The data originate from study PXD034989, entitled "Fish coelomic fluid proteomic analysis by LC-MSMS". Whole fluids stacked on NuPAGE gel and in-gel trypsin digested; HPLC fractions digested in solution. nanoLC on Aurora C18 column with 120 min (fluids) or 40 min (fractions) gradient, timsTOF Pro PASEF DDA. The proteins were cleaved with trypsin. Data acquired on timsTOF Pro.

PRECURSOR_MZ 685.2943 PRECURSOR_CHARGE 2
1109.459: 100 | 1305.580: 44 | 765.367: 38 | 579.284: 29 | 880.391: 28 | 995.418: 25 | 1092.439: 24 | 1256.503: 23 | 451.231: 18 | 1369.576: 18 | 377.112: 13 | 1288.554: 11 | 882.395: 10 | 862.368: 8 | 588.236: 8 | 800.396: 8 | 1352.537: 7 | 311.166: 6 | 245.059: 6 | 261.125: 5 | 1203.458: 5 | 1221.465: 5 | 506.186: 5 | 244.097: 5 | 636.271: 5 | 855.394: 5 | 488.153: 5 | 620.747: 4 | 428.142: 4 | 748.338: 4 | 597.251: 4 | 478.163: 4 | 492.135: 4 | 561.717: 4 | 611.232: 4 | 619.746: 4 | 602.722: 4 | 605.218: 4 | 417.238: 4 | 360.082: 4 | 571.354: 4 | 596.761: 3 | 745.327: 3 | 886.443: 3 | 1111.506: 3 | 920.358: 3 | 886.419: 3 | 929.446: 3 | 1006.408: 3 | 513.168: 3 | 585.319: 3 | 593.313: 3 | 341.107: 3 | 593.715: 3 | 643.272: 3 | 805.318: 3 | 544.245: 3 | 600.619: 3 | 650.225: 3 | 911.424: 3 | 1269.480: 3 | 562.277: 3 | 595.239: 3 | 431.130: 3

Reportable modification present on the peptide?
Yes, namely oxidation on M2.

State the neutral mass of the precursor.
Applying (m/z − 1.00728) × 2 yields 1368.574 Da.

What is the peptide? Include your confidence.
1. LM[Oxidation]NDDWQFER [very high, 99%]

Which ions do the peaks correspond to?
y8 (1109.459); y5 (765.367); y4 (579.284); y6 (880.391); y7 (995.418); y8-NH3 (1092.439); y9 (1256.503); y3 (451.231); precursor (1369.576); int(M[Oxidation]ND) (377.112); y6-H2O (862.368); b2 (261.125); y5-NH3 (748.338); int(M[Oxidation]NDD) (492.135); y9-H2O++ (619.746); b5 (605.218)

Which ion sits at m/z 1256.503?
m/z 1256.503 represents y9, namely the last 9 residues (MNDDWQFER), charge 1+.

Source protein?
Zona pellucida glycoprotein 3b (zp3b, A0A8C1PK79, Cyprinus carpio), residues 285 to 294.